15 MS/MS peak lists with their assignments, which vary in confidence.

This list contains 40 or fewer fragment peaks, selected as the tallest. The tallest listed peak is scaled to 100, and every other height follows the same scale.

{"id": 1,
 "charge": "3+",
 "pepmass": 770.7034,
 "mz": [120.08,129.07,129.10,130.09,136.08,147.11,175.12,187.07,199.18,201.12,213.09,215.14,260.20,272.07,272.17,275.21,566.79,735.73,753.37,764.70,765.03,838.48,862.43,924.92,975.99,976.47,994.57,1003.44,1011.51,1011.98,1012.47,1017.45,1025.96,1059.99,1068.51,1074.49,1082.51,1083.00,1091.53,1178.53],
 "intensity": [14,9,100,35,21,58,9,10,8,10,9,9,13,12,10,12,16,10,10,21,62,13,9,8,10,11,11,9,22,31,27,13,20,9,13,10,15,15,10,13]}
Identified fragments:
147.11 → y1
260.20 → y2
566.79 → y10^2
862.43 → y16^2
975.99 → y18^2
1011.51 → y19^2
1091.53 → y20^2
1178.53 → b11
924.92 → b17^2
1025.96 → b19^2
1082.51 → b20^2
129.10 → y1-18
130.09 → y1-17
1083.00 → y20-17^2
272.07 → b2-17
1017.45 → b19-17^2
764.70 → prec-18^3
765.03 → prec-17^3
187.07 → GE internal
Peptide candidates: {"QC[Carbamidomethyl]ANLQAAIADAEQRGEMALK and a sodium ion in place of a proton (+21.982 Da), position not fixed by the fragments": "40%"}

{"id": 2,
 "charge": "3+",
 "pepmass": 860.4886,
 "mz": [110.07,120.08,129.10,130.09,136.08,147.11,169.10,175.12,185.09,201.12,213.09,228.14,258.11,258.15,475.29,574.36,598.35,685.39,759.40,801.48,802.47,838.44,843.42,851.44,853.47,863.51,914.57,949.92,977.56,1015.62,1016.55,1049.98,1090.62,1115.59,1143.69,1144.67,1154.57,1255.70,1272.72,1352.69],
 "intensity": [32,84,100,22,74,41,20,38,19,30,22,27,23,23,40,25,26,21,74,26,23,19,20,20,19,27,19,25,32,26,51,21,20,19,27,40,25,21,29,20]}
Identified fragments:
147.11 → y1
475.29 → y4
574.36 → y5
801.48 → y7
914.57 → y8
1015.62 → y9
1144.67 → y10
1272.72 → y11
598.35 → b5
685.39 → b6
853.47 → b8
129.10 → y1-18
130.09 → y1-17
258.15 → y2-17
1255.70 → y11-17
Peptide candidates: {"LKQEVSPALNNLQQ[Deamidated]TLNIVTVQK": "85%", "LKQEVSPALNNLQ[Deamidated]QTLNIVTVQK": "15%"}
Formula: C113H195N31O37
Calculated mass: 2578.4330 Da
Explained intensity: 38%
Cleavages seen: 11 of 22
Protein: Laminin subunit alpha-3 (LAMA3, Q16787)
Order not fixed by the main ion series: L1-V5, P7-A8, L9-L12, N17-I18, T20-Q22

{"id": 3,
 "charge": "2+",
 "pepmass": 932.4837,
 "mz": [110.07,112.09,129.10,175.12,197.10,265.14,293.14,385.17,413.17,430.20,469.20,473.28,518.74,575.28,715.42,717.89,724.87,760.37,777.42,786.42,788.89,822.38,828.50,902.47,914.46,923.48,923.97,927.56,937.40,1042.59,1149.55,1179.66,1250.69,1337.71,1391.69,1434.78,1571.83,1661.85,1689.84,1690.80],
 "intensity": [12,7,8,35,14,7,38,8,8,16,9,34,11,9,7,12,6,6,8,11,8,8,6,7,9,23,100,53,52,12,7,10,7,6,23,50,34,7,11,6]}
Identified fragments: none made
Peptide candidates: no confident match

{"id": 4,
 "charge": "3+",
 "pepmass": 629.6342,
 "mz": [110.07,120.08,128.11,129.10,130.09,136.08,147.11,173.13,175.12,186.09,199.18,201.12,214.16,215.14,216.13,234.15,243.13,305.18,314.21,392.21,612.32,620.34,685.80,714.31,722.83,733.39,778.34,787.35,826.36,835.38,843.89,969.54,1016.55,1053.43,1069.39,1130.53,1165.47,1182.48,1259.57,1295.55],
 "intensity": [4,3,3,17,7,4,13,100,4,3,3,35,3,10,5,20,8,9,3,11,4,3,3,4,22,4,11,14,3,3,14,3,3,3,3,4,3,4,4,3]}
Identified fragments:
147.11 → y1
234.15 → y2
305.18 → y3
392.21 → y4
733.39 → y7
1130.53 → y10
1259.57 → y11
722.83 → y13^2
787.35 → y14^2
843.89 → y15^2
201.12 → b2
314.21 → b3
129.10 → y1-18
130.09 → y1-17
216.13 → y2-18
685.80 → y12-17^2
714.31 → y13-17^2
778.34 → y14-18^2
835.38 → y15-17^2
173.13 → a2
186.09 → GQ internal
215.14 → LE-28 internal
243.13 → LE internal
110.07 → imm(H)
136.08 → imm(Y)
Peptide candidates: {"SLLEGQED[Dehydrated]HYNNLSASK": "75%", "SLLEGQE[Dehydrated]DHYNNLSASK": "10%"}
Protein: Keratin, type I cytoskeletal 19 (KRT19, P08727)

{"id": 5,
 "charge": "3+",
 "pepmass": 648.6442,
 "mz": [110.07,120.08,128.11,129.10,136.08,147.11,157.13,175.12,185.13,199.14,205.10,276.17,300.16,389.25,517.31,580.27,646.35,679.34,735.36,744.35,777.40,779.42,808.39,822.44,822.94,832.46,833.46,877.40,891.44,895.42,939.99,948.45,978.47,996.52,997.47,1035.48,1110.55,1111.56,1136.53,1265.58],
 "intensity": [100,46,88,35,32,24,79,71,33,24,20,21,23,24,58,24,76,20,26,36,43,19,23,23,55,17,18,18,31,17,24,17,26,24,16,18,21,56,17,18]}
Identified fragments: none made
Peptide candidates: no peptide assigned

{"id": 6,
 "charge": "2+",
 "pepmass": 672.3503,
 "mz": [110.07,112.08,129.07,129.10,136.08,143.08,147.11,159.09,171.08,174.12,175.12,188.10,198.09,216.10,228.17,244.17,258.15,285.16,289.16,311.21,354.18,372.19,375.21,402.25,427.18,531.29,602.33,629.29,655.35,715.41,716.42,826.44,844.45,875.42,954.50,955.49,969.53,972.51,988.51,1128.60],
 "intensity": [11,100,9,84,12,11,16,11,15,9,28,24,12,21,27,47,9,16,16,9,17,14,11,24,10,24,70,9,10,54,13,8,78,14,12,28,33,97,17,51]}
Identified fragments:
175.12 → y1
289.16 → y2
402.25 → y3
531.29 → y4
602.33 → y5
715.41 → y6
844.45 → y7
972.51 → y8
1128.60 → y9
216.10 → b2
372.19 → b3
629.29 → b5
826.44 → y7-18
954.50 → y8-18
955.49 → y8-17
198.09 → b2-18
354.18 → b3-18
188.10 → a2
258.15 → TK[Formyl] internal
285.16 → K[Formyl]Q internal
Peptide candidates: {"NTK[Formyl]QEIAEINR": "90%"}
Formula: C55H94N18O21
Calculated mass: 1342.6841 Da
Explained intensity: 57%
Cleavages seen: 9 of 10
Order not fixed by the main ion series: N1-T2

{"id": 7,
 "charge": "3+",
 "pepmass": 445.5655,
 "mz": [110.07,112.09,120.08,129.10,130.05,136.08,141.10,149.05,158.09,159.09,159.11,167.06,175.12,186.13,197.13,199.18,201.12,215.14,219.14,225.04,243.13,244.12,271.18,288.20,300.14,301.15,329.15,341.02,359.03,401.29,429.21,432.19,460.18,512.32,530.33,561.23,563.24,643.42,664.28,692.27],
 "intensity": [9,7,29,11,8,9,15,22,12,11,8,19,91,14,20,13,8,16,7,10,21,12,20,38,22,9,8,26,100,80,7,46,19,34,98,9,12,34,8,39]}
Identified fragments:
175.12 → y1
288.20 → y2
401.29 → y3
530.33 → y4
643.42 → y5
432.19 → b3
563.24 → b4
692.27 → b5
158.09 → y1-17
271.18 → y2-17
512.32 → y4-18
300.14 → b2-17
664.28 → a5
215.14 → EL-28 internal
243.13 → EL internal
112.09 → imm(R-17)
Peptide candidates: {"[Carbamidomethyl]-MKDMELELLR": "60%", "MK[Carbamidomethyl]DMELELLR": "15%"}

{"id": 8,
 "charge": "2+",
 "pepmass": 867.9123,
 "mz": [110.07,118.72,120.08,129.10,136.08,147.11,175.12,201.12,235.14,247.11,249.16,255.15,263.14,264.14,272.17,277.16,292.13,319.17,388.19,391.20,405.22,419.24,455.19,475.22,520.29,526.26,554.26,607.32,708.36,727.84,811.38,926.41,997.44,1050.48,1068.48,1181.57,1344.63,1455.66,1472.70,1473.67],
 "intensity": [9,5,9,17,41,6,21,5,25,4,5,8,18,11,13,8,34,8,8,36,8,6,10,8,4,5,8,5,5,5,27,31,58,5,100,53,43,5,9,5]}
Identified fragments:
175.12 → y1
272.17 → y2
419.24 → y3
520.29 → y4
607.32 → y5
811.38 → y7
926.41 → y8
997.44 → y9
1068.48 → y10
1181.57 → y11
1344.63 → y12
1472.70 → y13
263.14 → b2
391.20 → b3
554.26 → b4
255.15 → y2-17
455.19 → y8-17^2
1050.48 → y10-18
1455.66 → y13-17
727.84 → y13-18^2
235.14 → a2
249.16 → YL-28 internal
264.14 → YQ-28 internal
277.16 → YL internal
292.13 → YQ internal
405.22 → QYL internal
120.08 → imm(F)
136.08 → imm(Y)
Peptide candidates: {"VYQYLAADCTSTFPR": "99%"}
Formula: C78H115N19O24S
Calculated mass: 1733.8083 Da
Explained intensity: 88%
Cleavages seen: 12 of 14
Protein: Laminin subunit beta-3 (LAMB3, Q13751)
Order not fixed by the main ion series: V1-Y2, C9-T10

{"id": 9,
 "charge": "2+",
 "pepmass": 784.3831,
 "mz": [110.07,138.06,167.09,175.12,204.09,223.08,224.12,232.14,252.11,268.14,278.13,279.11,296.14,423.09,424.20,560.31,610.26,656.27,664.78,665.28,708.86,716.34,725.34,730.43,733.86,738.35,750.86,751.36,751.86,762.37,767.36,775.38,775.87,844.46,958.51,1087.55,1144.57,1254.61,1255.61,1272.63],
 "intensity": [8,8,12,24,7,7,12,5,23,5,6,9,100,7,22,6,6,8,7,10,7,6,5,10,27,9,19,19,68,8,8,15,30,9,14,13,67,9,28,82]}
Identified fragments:
175.12 → y1
560.31 → y5
730.43 → y7
844.46 → y8
958.51 → y9
1087.55 → y10
1144.57 → y11
1272.63 → y12
733.86 → y13^2
296.14 → b2
424.20 → b3
610.26 → b5
1254.61 → y12-18
1255.61 → y12-17
725.34 → y13-17^2
278.13 → b2-18
268.14 → a2
775.38 → prec-18^2
775.87 → prec-17^2
110.07 → imm(H)
Peptide candidates: {"TH[Carbamidomethyl]QGENNGLANSIR": "75%"}

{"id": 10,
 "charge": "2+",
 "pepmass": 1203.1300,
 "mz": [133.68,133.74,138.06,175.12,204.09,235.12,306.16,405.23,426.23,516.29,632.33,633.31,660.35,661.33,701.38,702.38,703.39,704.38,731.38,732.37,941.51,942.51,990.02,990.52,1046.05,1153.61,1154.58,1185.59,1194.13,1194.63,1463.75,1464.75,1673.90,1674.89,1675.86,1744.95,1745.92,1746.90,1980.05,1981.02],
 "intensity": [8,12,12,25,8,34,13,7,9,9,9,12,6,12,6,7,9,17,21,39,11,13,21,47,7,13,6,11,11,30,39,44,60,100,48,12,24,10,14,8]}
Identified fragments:
175.12 → y1
1463.75 → y13
1673.90 → y15
1744.95 → y16
990.02 → y18^2
1153.61 → y21^2
661.33 → b6
732.37 → b7
942.51 → b9
1046.05 → y19-17^2
704.38 → a7
1194.13 → prec-18^2
1194.63 → prec-17^2
306.16 → PHA internal
516.29 → PHAPI internal
990.52 → y18^2 13C
1464.75 → y13 13C
Peptide candidates: {"VPTQ[Deamidated]PHAPIPTFGQTIQTTVDR": "10%", "VPTQPHAPIPTFGQ[Deamidated]TIQTTVDR": "10%", "VPTQPHAPIPTFGQTIQ[Deamidated]TTVDR": "10%"}

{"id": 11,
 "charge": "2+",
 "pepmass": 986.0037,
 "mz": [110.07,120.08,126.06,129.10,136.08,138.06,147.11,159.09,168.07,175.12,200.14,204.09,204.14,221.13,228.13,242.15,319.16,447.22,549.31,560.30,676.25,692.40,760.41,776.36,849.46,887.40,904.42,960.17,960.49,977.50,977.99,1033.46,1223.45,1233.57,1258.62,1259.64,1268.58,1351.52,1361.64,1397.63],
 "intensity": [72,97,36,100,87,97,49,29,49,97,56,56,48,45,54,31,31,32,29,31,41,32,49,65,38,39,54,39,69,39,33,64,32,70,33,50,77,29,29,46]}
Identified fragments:
147.11 → y1
204.14 → y2
319.16 → y3
447.22 → y4
560.30 → y5
1258.62 → y11
228.13 → b2
129.10 → y1-18
200.14 → a2
977.50 → prec-17^2
159.09 → imm(W)
Peptide candidates: {"NLGNWKEEAQQLLQN[Deamidated]GK": "90%"}
Formula: C85H135N25O29
Calculated mass: 1969.9858 Da
Explained intensity: 24%
Cleavages seen: 7 of 16
Protein: Laminin subunit gamma-2 (LAMC2, Q13753)
Order not fixed by the main ion series: N1-L2, G3-K6, E7-L12

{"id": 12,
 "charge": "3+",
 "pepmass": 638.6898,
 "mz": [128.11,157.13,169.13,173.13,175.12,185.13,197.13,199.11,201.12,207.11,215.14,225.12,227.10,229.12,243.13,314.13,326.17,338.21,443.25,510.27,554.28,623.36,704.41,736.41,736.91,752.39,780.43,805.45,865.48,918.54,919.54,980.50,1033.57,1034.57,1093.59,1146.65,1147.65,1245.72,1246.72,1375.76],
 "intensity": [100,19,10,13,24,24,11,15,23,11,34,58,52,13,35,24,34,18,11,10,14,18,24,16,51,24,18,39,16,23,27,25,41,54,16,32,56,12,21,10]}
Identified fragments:
175.12 → y1
704.41 → y6
805.45 → y7
918.54 → y8
1033.57 → y9
1146.65 → y10
1245.72 → y11
736.41 → y13^2
243.13 → b2
443.25 → b4
225.12 → b2-18
338.21 → b3-18
128.11 → a1
215.14 → a2
173.13 → SL-28 internal
199.11 → PE-28 internal
201.12 → SL internal
227.10 → PE internal
229.12 → EV internal
314.13 → SPE internal
326.17 → PEV internal
554.28 → PEVLD internal
Peptide candidates: {"[Acetyl]-LSLSPEVLDLTSNSLKR": "85%"}
Formula: C83H144N22O29
Calculated mass: 1913.0470 Da
Explained intensity: 61%
Cleavages seen: 9 of 16
Protein: Laminin subunit alpha-3 (LAMA3, Q16787)
Order not fixed by the main ion series: L1-S2, L3-S4, P5-E6, S12-K16

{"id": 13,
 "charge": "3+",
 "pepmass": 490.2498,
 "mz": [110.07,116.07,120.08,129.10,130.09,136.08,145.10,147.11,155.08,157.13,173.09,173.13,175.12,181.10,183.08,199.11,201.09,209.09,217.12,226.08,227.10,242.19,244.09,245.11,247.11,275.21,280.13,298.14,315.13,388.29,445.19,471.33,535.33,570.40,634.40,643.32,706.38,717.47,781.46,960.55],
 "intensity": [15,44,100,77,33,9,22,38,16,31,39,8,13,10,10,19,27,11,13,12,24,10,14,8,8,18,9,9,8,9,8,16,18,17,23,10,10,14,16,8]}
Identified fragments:
147.11 → y1
275.21 → y2
388.29 → y3
535.33 → y4
634.40 → y5
781.46 → y6
245.11 → b2
445.19 → b4
129.10 → y1-18
130.09 → y1-17
471.33 → y4-64
570.40 → y5-64
717.47 → y6-64
960.55 → y8-64
227.10 → b2-18
298.14 → b3-18
116.07 → a1
217.12 → a2
145.10 → TA-28 internal
155.08 → TA-18 internal
173.09 → TA internal
183.08 → AE-18 internal
201.09 → AE internal
226.08 → EN-18 internal
242.19 → LK internal
244.09 → EN internal
247.11 → VM[Oxidation] internal
315.13 → AEN internal
120.08 → imm(F)
Peptide candidates: {"[Acetyl]-TTAENEFVM[Oxidation]LKK": "90%"}
Formula: C64H105N15O22S
Calculated mass: 1467.7279 Da
Explained intensity: 82%
Cleavages seen: 8 of 11
Protein: Keratin, type II cytoskeletal 5 (KRT5, P13647)
Order not fixed by the main ion series: T1-T2, A3-E4, N5-E6

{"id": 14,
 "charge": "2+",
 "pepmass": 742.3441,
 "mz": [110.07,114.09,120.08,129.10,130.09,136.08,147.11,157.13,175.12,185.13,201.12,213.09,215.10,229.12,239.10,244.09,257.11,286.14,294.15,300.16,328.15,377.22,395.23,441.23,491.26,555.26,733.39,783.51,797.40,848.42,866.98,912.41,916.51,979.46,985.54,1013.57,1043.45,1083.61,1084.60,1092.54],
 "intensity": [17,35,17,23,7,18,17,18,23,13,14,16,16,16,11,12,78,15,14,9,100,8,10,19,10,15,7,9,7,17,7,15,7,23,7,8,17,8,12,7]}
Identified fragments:
147.11 → y1
294.15 → y2
555.26 → y4
797.40 → y6
912.41 → y7
257.11 → b2
328.15 → b3
129.10 → y1-18
130.09 → y1-17
377.22 → y3-64
491.26 → y4-64
848.42 → y7-64
979.46 → y8-64
1092.54 → y9-64
239.10 → b2-18
114.09 → a1
229.12 → a2
300.16 → a3
157.13 → AL-28 internal
185.13 → AL internal
120.08 → imm(F)
Peptide candidates: {"[Acetyl]-VDALMDEINFM[Oxidation]K": "85%"}
Formula: C64H102N14O22S2
Calculated mass: 1482.6735 Da
Explained intensity: 66%
Cleavages seen: 7 of 11
Protein: Keratin, type II cytoskeletal 5 (KRT5, P13647)
Order not fixed by the main ion series: V1-D2, L4-M5, E7-I8, N9-F10

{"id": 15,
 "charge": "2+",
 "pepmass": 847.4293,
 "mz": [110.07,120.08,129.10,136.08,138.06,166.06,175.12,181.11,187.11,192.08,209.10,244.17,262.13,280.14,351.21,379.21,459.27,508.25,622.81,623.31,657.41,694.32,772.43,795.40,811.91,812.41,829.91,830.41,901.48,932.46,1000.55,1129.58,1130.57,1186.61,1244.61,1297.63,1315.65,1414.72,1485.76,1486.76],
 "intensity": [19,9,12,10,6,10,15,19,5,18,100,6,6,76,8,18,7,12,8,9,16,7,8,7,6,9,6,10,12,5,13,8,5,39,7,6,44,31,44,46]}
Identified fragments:
175.12 → y1
459.27 → y4
657.41 → y6
772.43 → y7
901.48 → y8
1000.55 → y9
1129.58 → y10
1186.61 → y11
1315.65 → y12
1414.72 → y13
1485.76 → y14
811.91 → y15^2
209.10 → b2
280.14 → b3
379.21 → b4
508.25 → b5
694.32 → b7
262.13 → b3-18
181.11 → a2
351.21 → a4
110.07 → imm(H)
812.41 → y15^2 13C
1486.76 → y14 13C
Peptide candidates: {"AHAVEGQ[Deamidated]VEDVVGNLR": "99%"}
Formula: C71H116N22O26
Calculated mass: 1692.8431 Da
Explained intensity: 80%
Cleavages seen: 12 of 15
Protein: Laminin subunit beta-3 (LAMB3, Q13751)
Order not fixed by the main ion series: G13-L15

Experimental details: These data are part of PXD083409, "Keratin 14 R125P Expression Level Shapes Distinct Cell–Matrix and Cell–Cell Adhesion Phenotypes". Biological source: Homo sapiens. Cleaved with trypsin. MS/MS acquired on Q Exactive HF.